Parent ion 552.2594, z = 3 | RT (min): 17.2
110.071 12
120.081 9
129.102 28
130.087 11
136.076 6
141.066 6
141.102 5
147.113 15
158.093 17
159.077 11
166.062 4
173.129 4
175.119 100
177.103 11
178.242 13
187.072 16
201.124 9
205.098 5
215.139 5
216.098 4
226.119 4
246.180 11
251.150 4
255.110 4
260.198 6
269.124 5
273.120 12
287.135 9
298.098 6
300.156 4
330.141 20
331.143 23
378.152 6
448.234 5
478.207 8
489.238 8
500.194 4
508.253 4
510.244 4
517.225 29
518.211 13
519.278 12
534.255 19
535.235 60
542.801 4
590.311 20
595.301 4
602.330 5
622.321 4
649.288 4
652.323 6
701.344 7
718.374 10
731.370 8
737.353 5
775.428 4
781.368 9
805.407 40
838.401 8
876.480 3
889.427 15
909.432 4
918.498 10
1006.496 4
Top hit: IHC[Carbamidomethyl]HTPATDASSMVK (99%)
Mods: carbamidomethylation on C3; Molecular formula: C68H111N21O23S2; Explained intensity: 21%; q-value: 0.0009; Cleavage: one end was not made by the enzyme; Order taken from the database: I1-H2, C3-T5, A10-M13
Matched peaks:
- 110.071: Imm-H
- 129.102: y1-H2O
- 130.087: y1-NH3
- 147.113: y1
- 246.180: y2
- 251.150: b2
- 517.225: b9++
- 534.255: y5-NH3
- 622.321: y6
- 649.288: b5
- 737.353: y7
- 838.401: y8
- 909.432: y9
- 1006.496: y10

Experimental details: The origin of the sample is Moorella thermoacetica ATCC 39073. The sample: strain: ATCC 39073. Digestion enzyme: trypsin. Instrument: Orbitrap Fusion Lumos; fragmentation: HCD.